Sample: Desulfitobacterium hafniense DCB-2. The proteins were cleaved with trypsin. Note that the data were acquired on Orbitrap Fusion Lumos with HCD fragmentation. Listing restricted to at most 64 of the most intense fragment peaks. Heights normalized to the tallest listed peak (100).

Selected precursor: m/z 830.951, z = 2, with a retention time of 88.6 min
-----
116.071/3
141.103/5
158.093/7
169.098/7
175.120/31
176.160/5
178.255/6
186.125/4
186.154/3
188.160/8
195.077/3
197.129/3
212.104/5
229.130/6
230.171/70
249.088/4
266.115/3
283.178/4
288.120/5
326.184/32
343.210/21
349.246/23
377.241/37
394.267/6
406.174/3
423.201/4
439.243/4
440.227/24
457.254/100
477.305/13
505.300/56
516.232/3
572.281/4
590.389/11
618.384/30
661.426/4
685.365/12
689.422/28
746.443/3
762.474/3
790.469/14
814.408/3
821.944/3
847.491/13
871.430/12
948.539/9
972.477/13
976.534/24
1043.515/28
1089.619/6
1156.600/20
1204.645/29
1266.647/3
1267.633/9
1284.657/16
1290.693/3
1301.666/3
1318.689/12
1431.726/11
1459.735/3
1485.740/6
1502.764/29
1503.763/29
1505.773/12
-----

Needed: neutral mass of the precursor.
1659.887 Da, obtained as 2 × (m/z − 1.00728).

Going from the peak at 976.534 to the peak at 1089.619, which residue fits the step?
The spacing of 113.085 matches leucine or isoleucine (L/I), whose residue mass is 113.084.

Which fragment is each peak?
y4	457.254
tag ion	230.171
b2	505.300
b1	377.241
y3-NH3	326.184
y1	175.120
b3	618.384
b9	1204.645
b4	689.422
y10	1043.515
b7	976.534
y4-NH3	440.227
a1	349.246
y3	343.210
y11	1156.600
y12	1284.657
b5	790.469
y9	972.477
a2	477.305
b6	847.491
b10	1318.689
y6	685.365
y8	871.430
a3	590.389
y12-NH3	1267.633
a7	948.539
internal PA	169.098
y1-NH3	158.093
y2-NH3	229.130
b8	1089.619
internal PA-CO	141.103
internal TGQ(deam)	288.120
internal NP	212.104
y5	572.281
y4-H2O	439.243
a4	661.426
y12-H2O	1266.647
a10	1290.693
b10-NH3	1301.666
a5	762.474
y7	814.408
p-H2O 2+	821.944

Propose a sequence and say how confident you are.
1. (tmt)-FQLATGQ(deam)LDNPAR	0.99

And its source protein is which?
Large ribosomal subunit protein uL29 (rpmC, B8G1X4), residues 30 to 42.

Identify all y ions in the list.
y1, y3, y4, y5, y6, y7, y8, y9, y10, y11 and y12.